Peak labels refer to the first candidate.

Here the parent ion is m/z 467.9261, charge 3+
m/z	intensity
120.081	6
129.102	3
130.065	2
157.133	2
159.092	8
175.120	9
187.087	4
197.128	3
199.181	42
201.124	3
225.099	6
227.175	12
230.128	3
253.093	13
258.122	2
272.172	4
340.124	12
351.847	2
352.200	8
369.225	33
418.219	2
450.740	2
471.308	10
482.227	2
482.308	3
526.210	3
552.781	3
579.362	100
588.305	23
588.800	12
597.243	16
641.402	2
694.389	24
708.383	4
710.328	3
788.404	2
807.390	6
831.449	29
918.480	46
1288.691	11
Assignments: 175.120 y1; 272.172 y2; 369.225 y3; 482.308 y4; 579.362 y5; 694.389 y6; 831.449 y7; 918.480 y8; 552.781 y9^2+; 588.305 y10^2+; 1288.691 y11; 227.175 b2; 708.383 b6; 352.200 y3-17; 450.740 y8-18^2+; 199.181 a2; 225.099 internal SH; 230.128 internal AW-28; 253.093 internal HD; 258.122 internal AW; 340.124 internal SHD; 159.092 Imm-W
Match: LLAWSHDPLPPR
Probability correct: 0.99
Close rivals: none
Chemical formula: C66H100N18O16
Theoretical neutral mass: 1400.7565 Da
Error: +0.0 ppm
Cleavages seen: 11 of 11
Precursor neutral mass: 1400.756 Da

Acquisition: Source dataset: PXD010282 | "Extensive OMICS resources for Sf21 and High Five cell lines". Species in the dataset: Spodoptera frugiperda and Trichoplusia ni. The sample: strain: High Five; material: cells; extract: tryptic peptides, high pH reversed-phase prefractionated; method: MaxQuant Andromeda peak list, HCD FTMS. The digesting enzyme was trypsin. Charge deconvolution was applied to those fragments whose charge was readable.